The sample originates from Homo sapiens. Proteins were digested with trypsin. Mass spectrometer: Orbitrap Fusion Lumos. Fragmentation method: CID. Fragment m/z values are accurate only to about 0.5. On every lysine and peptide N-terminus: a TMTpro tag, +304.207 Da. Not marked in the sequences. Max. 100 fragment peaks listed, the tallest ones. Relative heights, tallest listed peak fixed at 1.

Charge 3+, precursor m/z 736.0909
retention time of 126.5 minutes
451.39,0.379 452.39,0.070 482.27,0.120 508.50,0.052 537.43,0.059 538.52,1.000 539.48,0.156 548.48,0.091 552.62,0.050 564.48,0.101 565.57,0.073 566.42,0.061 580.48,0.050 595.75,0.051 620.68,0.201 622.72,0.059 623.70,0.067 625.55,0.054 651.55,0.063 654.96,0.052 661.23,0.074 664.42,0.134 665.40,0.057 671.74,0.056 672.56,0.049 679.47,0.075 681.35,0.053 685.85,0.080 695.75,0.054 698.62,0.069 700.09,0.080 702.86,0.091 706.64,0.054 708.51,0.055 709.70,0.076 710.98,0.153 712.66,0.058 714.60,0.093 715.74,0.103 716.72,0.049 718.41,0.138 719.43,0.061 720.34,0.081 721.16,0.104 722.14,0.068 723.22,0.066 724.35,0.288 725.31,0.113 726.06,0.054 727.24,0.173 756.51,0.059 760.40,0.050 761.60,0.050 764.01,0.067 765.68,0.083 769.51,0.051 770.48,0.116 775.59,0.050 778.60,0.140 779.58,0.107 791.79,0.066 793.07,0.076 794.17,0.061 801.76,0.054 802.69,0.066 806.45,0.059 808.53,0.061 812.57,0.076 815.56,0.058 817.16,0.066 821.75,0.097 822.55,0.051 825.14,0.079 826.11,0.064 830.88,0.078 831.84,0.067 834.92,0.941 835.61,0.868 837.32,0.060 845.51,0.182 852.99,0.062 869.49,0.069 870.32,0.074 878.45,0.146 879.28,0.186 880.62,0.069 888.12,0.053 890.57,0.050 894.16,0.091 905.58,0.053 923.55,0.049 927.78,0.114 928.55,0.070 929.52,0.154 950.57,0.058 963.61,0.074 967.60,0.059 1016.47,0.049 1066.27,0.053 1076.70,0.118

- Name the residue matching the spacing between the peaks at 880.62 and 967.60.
  The two peaks differ by 86.98; this matches serine (S), residue mass 87.03.

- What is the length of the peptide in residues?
  14 amino acid residues.

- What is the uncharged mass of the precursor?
  Computed: 2205.251 Da. Method: (m/z − 1.00728) × 3.

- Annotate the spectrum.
  y1+ (451.39); y2+ (538.52); y3+ (651.55); y4+ (765.68); y5+ (880.62); y6+ (967.60); y10++ (715.74); y12++ (821.75); b3+ (664.42); b6+ (963.61); b7+ (1076.70); b8++ (620.68); b11++ (778.60); b12++ (834.92); b13++ (878.45); y1+ 13C (452.39); y2+ 13C (539.48); b3+ 13C (665.40)

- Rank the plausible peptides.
  LFVIDALYSDNISK 99%

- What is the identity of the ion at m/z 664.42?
  The signal at m/z 664.42 is annotated b3+: the first 3 residues (LFV), charge 1+.